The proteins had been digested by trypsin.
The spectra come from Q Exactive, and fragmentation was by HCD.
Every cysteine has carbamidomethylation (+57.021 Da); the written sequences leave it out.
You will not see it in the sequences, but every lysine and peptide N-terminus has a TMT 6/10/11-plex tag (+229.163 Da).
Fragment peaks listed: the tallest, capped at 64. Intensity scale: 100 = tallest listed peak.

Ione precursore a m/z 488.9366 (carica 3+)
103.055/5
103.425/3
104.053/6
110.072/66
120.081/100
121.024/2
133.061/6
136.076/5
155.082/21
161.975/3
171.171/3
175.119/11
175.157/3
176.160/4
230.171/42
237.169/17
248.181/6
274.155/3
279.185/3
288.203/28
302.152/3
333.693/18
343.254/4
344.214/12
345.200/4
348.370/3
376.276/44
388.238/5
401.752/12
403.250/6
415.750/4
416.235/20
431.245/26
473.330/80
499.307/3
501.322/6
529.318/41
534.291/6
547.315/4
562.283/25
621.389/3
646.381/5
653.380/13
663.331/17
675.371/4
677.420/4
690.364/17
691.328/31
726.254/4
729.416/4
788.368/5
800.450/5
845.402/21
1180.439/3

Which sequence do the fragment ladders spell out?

For precursor m/z 488.9366 and charge 3+: neutral mass 1463.788 Da.

y series, C-terminal end first, starting from the mass of water plus a proton (19.018):
y1 376.276: +357.258 = K(+229.16)
y2 473.330: +97.054 = P
y4 677.420: +204.090 = a gap that fits F + G (order open)
From: last y ion; to: whole peptide (MH+); difference: 787.38 = an unresolved gap

b series, N-terminal end first, starting from the mass of a proton (1.007):
b1 344.214: +343.207 = N with the terminal +229.16
b2 431.245: +87.031 = S
b3 562.283: +131.038 = M
b4 691.328: +129.045 = E
b6 845.402: +154.074 = a gap that fits G + P (order open)
Spacing between the final b ion and MH+ minus water: 601.38 = an unresolved gap

The complement of y 677.420 lies 97.05 from b 691.328: P
The complement of y 677.420 lies 57.02 from b 845.402: G
The complement of y 473.330 lies 147.07 from b 845.402: F

Matched to NSMEPGFPK, 1463.785 Da calc.

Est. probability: 99%
Assignments:
mz,ion
104.05,imm. M
120.08,imm. F
155.08,int(PG)
230.17,intact tag
237.17,y2++
302.15,int(PGF)
344.21,b1+
376.28,y1+
403.25,a2+
431.25,b2+
473.33,y2+
534.29,a3+
562.28,b3+
663.33,a4+
677.42,y4+
691.33,b4+
845.40,b6+